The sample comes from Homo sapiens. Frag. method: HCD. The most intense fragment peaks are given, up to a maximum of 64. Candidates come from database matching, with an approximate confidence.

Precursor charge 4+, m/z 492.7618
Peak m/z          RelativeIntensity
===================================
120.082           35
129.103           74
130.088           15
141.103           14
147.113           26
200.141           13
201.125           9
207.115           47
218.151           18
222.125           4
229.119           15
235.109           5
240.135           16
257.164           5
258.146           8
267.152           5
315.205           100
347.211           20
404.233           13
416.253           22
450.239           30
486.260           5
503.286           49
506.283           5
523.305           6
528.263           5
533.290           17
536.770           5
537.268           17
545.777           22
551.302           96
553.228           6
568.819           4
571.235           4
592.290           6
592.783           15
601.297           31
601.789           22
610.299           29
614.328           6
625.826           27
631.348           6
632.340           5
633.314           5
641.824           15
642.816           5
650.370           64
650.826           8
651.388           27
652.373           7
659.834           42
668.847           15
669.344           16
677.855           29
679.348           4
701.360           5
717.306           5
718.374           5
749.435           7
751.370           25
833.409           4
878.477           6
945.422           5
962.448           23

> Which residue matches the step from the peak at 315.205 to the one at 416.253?
Observed difference: 101.048. Matching residue: threonine (T). Residue mass: 101.048.

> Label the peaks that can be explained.
315.205 = y3, 551.302 = b5, 129.103 = y1-18, 650.370 = b6, 503.286 = y5, 659.834 = y12^2, 120.082 = immonium F, 601.297 = y11-18^2, 610.299 = y11^2, 625.826 = b11^2, 147.113 = y1, 962.448 = y9, 545.777 = y10^2, 416.253 = y4, 601.789 = y11-17^2, 347.211 = b3, 218.151 = y2, 533.290 = b5-18, 537.268 = y10-17^2, 669.344 = b12^2, 240.135 = int(EK-18), 130.088 = y1-17, 229.119 = int(VE), 200.141 = b2, 201.125 = y2-17, 258.146 = int(EK), 650.826 = y12-18^2, 749.435 = b7, 878.477 = b8, 523.305 = a5, 631.348 = y6, 945.422 = y9-17, 267.152 = b5-18^2, 536.770 = y10-18^2, 701.360 = y7-17, 486.260 = y5-17, 718.374 = y7, 833.409 = y8

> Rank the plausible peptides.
{"KAFFGVVEKEDSQSTPAK": "99%"}

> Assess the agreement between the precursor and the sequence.
Theoretical m/z = 492.7573, thus error = +9.2 ppm.

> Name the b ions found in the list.
b2, b3, b5, b6, b7, b8, b11 and b12.

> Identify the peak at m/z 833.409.
The peak at m/z 833.409 is y8: the last 8 residues (DSQSTPAK), charge 1+.